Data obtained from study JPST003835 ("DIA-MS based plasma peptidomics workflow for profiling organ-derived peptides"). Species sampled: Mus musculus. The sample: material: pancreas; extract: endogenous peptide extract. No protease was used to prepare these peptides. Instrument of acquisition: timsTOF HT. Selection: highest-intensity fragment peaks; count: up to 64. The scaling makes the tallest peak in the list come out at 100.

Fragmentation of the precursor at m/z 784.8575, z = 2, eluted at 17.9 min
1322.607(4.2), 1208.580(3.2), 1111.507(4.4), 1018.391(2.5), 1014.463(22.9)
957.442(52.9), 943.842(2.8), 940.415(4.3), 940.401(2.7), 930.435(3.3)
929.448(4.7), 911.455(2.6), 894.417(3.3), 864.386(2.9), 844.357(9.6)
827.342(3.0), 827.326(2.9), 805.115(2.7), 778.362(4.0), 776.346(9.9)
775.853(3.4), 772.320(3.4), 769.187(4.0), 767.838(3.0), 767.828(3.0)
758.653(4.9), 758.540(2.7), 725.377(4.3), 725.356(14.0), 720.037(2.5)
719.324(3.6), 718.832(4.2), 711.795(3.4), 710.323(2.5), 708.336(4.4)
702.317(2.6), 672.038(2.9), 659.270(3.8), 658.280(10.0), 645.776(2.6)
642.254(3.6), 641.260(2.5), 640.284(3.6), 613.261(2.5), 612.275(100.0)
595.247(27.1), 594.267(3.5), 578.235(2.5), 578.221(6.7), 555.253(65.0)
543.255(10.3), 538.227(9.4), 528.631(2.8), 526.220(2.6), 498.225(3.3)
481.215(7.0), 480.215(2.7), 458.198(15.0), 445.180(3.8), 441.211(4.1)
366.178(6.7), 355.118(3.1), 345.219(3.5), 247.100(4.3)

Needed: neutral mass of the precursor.
Evaluating 2 × (m/z − 1.00728) gives 1567.700 Da.

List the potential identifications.
GKDQNDWIGPPNNN
Estimated probability: 0.99
Other candidates: none in contention

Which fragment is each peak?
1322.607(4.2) b(12), 1208.580(3.2) b(11), 1111.507(4.4) b(10), 1018.391(2.5) n/a, 1014.463(22.9) b(9)
957.442(52.9) b(8), 943.842(2.8) n/a, 940.415(4.3) b(8)-NH3, 940.401(2.7) n/a, 930.435(3.3) n/a
929.448(4.7) a(8), 911.455(2.6) n/a, 894.417(3.3) y(8)-NH3, 864.386(2.9) n/a, 844.357(9.6) b(7)
827.342(3.0) n/a, 827.326(2.9) b(7)-NH3, 805.115(2.7) n/a, 778.362(4.0) n/a, 776.346(9.9) p-NH3^2
775.853(3.4) p-H2O^2, 772.320(3.4) n/a, 769.187(4.0) n/a, 767.838(3.0) n/a, 767.828(3.0) n/a
758.653(4.9) n/a, 758.540(2.7) n/a, 725.377(4.3) n/a, 725.356(14.0) y(7), 720.037(2.5) n/a
719.324(3.6) n/a, 718.832(4.2) b(13)^2, 711.795(3.4) n/a, 710.323(2.5) b(13)-NH3^2, 708.336(4.4) y(7)-NH3
702.317(2.6) n/a, 672.038(2.9) n/a, 659.270(3.8) n/a, 658.280(10.0) b(6), 645.776(2.6) n/a
642.254(3.6) n/a, 641.260(2.5) b(6)-NH3, 640.284(3.6) n/a, 613.261(2.5) n/a, 612.275(100.0) y(6)
595.247(27.1) y(6)-NH3, 594.267(3.5) n/a, 578.235(2.5) n/a, 578.221(6.7) n/a, 555.253(65.0) y(5)
543.255(10.3) b(5), 538.227(9.4) y(5)-NH3, 528.631(2.8) n/a, 526.220(2.6) b(5)-NH3, 498.225(3.3) n/a
481.215(7.0) n/a, 480.215(2.7) n/a, 458.198(15.0) y(4), 445.180(3.8) n/a, 441.211(4.1) n/a
366.178(6.7) GPPN internal, 355.118(3.1) n/a, 345.219(3.5) n/a, 247.100(4.3) y(2)